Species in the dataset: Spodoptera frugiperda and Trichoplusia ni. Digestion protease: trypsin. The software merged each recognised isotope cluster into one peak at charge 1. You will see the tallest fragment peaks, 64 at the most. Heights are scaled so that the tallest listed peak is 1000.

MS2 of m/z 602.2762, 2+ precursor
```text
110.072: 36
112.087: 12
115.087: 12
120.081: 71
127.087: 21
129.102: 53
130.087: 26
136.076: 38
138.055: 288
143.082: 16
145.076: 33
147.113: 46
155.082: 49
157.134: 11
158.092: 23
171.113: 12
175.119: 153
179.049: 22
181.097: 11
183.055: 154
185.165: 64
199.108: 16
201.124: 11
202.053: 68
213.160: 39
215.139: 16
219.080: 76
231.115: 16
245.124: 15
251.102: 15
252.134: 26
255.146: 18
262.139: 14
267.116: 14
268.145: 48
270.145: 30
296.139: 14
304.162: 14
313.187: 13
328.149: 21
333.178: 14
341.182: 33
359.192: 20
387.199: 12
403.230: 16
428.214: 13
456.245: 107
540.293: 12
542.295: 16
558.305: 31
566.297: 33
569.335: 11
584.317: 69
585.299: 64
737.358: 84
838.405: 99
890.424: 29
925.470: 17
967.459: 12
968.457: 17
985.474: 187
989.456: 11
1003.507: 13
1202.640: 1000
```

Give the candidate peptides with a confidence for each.
AM(ox)FTGNYVER (near certain, 99%)

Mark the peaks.
175.119	y1
304.162	y2
403.230	y3
566.297	y4
737.358	y6
838.405	y7
985.474	y8
219.080	b2
158.092	y1-17
967.459	y8-18
968.457	y8-17
155.082	b2-64
112.087	imm R-17
120.081	imm F
136.076	imm Y

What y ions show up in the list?
y1, y2, y3, y4, y6, y7 and y8.

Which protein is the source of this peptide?
Kelch repeat and BTB domain-containing protein 2 (LOC118275473, A0A9R0DDH6, Spodoptera frugiperda), residues 33 to 42 (not unique: other genes encoding it, 1).

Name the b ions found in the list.
b2.